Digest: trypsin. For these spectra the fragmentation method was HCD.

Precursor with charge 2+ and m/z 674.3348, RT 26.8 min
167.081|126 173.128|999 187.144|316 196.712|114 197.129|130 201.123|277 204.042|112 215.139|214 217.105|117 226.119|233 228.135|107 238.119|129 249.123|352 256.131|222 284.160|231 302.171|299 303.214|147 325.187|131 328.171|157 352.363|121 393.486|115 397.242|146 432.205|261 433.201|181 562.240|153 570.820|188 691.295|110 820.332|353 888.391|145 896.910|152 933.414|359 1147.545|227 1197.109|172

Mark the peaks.
433.20 = y4, 562.24 = y5 +E, 820.33 = y7 +EE, 933.41 = y8 +I, 1147.55 = y10 +TL, 201.12 = b2 +SI, 302.17 = b3 +T, 284.16 = b3-H2O, 397.24 = b4-H2O, 173.13 = a2, 187.14 = IT-CO internal, 197.13 = IT-H2O internal, 215.14 = IT internal

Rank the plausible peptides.
  SITLIEEENGDK (almost certain, 99%)

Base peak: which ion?
The signal at m/z 173.128 is annotated a2: the first 2 residues (SI), charge 1+, minus CO.

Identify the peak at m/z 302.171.
The signal at m/z 302.171 corresponds to b3, namely the first 3 residues (SIT), charge 1+.